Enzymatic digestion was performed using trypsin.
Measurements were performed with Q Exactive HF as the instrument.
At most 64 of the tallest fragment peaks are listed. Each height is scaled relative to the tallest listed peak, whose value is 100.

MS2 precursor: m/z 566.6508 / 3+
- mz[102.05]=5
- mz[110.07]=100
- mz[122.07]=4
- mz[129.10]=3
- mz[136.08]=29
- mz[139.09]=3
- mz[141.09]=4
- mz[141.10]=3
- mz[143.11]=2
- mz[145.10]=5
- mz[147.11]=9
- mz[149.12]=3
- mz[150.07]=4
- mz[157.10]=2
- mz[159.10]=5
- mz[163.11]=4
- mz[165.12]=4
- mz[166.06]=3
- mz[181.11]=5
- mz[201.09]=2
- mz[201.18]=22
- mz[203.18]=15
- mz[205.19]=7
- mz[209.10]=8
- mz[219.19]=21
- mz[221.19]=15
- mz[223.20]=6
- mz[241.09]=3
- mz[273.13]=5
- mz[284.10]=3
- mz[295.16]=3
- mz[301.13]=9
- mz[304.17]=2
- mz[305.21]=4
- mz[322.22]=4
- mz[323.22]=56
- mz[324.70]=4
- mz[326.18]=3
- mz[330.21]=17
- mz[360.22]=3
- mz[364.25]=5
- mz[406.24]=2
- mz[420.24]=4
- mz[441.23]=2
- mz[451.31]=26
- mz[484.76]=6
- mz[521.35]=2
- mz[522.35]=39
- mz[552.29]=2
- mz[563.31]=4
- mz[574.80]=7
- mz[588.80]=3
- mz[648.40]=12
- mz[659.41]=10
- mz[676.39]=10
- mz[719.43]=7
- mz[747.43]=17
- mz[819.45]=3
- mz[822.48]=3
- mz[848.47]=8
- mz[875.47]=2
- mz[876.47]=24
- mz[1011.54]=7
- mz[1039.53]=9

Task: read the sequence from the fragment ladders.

With m/z 566.6508 and charge 3+, the precursor has a neutral mass of 1696.931 Da.

y series, C-terminal residue first, counted from water plus a proton (19.018):
y1 451.31: +432.29 = K(+304.21)
y2 522.35: +71.04 = A
y3 659.41: +137.06 = H
y4 822.48: +163.07 = Y
Subtract the last y ion from the whole peptide (MH+): 875.46 = a gap of unknown composition

Stepping through the b ions from the N-terminus, beginning from a proton (1.007):
b 563.31: +562.30 = possibly E + E, after taking off the terminal +304.21
b 676.39: +113.08 = L/I
b 747.43: +71.04 = A
b 876.47: +129.04 = E
b 1039.53: +163.06 = Y
What is left from the last b ion to MH+ less water: 640.40 = a gap of unknown composition

Reading, N- to C-terminus: [gap 562.30]LAEYHAK[iTRAQ8plex] (unresolved stretches are given as masses). L is written for L/I.

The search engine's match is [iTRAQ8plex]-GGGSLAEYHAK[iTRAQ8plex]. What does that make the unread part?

[iTRAQ8plex]-GGGS accounts for the 562.30 gap (calc. 562.302).
Calculated mass 1696.936 Da; observed 1696.931 Da.

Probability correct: 99%
Identified fragments: 102.05 is imm(E), 110.07 is imm(H), 136.08 is imm(Y), 181.11 is internal HA-CO, 201.09 is internal AE, 209.10 is internal HA, 273.13 is internal YH-CO, 301.13 is internal YH, 305.21 is intact tag, 330.21 is y(3)++, 451.31 is y(1), 522.35 is y(2), 563.31 is b(4), 588.80 is b(9)++, 648.40 is a(5), 659.41 is y(3), 676.39 is b(5), 719.43 is a(6), 747.43 is b(6), 822.48 is y(4), 848.47 is a(7), 876.47 is b(7), 1011.54 is a(8), 1039.53 is b(8)